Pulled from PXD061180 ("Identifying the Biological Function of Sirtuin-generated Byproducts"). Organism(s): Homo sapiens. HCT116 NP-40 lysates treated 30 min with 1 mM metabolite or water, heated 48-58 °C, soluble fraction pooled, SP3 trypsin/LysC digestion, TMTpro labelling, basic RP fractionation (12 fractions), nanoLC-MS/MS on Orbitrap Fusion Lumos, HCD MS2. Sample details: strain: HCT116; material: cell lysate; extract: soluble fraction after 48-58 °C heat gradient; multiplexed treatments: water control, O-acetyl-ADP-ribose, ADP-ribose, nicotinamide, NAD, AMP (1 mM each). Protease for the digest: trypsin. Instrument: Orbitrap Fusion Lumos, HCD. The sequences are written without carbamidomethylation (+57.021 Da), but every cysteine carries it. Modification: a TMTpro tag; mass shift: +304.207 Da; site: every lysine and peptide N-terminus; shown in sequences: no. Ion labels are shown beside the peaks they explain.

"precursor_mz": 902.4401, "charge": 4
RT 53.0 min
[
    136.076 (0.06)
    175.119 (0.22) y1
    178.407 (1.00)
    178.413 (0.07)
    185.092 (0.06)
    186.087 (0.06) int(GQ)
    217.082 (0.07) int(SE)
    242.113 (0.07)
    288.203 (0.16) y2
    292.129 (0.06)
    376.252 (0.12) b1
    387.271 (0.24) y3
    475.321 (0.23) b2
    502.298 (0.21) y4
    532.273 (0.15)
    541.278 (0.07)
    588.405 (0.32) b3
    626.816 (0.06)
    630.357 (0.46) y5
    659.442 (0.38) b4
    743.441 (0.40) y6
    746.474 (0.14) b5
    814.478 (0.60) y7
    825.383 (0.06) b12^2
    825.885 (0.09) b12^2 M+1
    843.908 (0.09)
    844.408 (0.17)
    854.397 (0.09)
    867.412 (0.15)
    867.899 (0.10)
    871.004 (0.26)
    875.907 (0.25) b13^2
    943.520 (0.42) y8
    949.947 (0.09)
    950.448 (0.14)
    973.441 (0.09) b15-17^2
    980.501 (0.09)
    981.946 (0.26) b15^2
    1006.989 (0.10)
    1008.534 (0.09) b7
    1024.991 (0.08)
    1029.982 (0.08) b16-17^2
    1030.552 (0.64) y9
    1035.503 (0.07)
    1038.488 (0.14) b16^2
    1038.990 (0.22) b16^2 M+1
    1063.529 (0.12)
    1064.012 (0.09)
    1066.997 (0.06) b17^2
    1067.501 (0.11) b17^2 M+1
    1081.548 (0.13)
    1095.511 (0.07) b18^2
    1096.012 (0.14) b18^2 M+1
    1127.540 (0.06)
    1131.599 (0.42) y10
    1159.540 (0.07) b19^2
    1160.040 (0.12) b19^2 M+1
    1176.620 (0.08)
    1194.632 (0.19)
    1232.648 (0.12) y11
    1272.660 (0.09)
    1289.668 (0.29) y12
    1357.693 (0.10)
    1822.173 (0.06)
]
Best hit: AVLASM[Oxidation]DNENM[Oxidation]HTPDIGGQGTTSEAIQDVIR (99%)
Mods: oxidation on M6 and oxidation on M11
Precursor mass error: +1.4 ppm
Cleavages seen: 24 of 30
Order taken from the database: M6-D7, N8-H12, P14-D15